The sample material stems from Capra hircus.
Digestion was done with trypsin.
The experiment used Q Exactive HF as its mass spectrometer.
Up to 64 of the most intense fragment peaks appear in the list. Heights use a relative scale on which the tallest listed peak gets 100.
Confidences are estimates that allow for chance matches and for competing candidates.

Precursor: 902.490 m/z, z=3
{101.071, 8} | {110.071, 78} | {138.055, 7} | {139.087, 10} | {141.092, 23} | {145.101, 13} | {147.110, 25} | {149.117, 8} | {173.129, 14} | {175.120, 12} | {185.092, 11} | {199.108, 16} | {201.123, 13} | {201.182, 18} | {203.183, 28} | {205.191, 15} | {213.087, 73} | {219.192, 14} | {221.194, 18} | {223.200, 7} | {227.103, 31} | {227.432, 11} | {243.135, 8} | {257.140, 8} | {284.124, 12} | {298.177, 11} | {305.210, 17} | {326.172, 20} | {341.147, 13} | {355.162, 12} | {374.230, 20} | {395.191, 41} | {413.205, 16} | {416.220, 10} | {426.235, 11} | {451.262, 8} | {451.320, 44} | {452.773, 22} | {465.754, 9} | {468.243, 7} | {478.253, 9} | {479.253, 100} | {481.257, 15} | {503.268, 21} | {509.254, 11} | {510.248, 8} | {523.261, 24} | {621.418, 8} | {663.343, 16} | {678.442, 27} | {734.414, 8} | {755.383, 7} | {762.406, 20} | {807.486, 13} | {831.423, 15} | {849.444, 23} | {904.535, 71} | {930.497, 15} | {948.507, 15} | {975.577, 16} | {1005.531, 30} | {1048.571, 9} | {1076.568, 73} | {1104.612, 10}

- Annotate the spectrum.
  479.253: b1
1076.568: b8
213.087: int. PD
904.535: y6
451.320: y1
227.103: int. PE
1005.531: b7
678.442: y4
849.444: b5
452.773: y6²⁺
762.406: b4
326.172: int. PDL
305.210: whole tag
413.205: int. PDLS
199.108: int. PE-CO
975.577: y7
663.343: b3
948.507: b6
831.423: b5-H2O
930.497: b6-H2O
173.129: int. LS-CO
807.486: y5
201.123: int. LS
341.147: int. GAPD
355.162: int. APEG
284.124: int. APD
185.092: int. PS
1104.612: y8
1048.571: a8
621.418: y3
734.414: a4
451.262: a1
243.135: int. LE

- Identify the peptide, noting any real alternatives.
  (itraq8)-C(pam)PSVSVGAPDLSLEAPEGGIK(itraq8), 90%